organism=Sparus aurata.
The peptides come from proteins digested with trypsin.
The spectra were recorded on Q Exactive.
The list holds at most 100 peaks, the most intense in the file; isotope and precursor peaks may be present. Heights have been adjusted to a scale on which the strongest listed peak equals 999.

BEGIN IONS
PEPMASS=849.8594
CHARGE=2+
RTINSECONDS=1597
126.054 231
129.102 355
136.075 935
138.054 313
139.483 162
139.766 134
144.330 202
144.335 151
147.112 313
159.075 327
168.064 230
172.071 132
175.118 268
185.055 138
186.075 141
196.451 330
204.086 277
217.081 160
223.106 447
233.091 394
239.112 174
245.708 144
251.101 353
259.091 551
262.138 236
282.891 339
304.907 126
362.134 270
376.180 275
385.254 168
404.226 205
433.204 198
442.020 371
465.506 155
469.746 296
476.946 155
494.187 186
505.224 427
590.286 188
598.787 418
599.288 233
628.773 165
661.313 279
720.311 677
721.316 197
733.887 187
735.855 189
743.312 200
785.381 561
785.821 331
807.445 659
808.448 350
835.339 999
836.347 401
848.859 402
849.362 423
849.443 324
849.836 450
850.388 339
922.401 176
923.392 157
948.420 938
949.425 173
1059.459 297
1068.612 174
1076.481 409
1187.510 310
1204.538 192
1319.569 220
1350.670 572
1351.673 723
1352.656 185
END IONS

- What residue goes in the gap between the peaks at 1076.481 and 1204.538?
  Delta = 128.057; match: glutamine (Q) (residue mass 128.059).

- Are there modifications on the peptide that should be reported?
  None to report.

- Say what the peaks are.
  y1 +K = 147.112, y2 +D = 262.138, y3 +N = 376.180, y4 +E = 505.224, y6 +SQ = 720.311, y7 +D = 835.339, y8 +L = 948.420, y9 +Q = 1076.481, y10 +Q = 1204.538, y11 +D = 1319.569, b2 +YS = 251.101, y1-H2O = 129.102, y9-NH3 = 1059.459, y10-NH3 = 1187.510, b2-H2O = 233.091, b3-H2O = 362.134, a2 = 223.106, imm Y = 136.075, y6 iso1 = 721.316, y7 iso1 = 836.347, y8 iso1 = 949.425

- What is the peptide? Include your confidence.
  1) YSEDQQLDSQENDK | 0.99